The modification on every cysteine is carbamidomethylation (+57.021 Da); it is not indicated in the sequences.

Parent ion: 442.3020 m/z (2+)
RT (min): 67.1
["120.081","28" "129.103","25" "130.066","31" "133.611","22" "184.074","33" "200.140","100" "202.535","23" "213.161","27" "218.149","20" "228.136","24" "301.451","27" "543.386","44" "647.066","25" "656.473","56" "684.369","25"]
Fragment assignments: 218.149 is y(2), 543.386 is y(5), 656.473 is y(6), 228.136 is b(2), 129.103 is y(1)-18, 200.140 is a(2), 213.161 is internal-LV
Top candidate: NLLVLLAK
Estimated probability: 90%
Also possible: none found
Modifications: none | Matched intensity: 58% | Bonds covered: 3 of 7 | Taxon: Danio rerio

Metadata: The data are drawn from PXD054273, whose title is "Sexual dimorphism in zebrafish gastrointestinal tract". Sample origin: Danio rerio. Sample conditions: material: gastrointestinal tract. The protease here was trypsin. The spectra come from Q Exactive HF, and fragmentation was by HCD.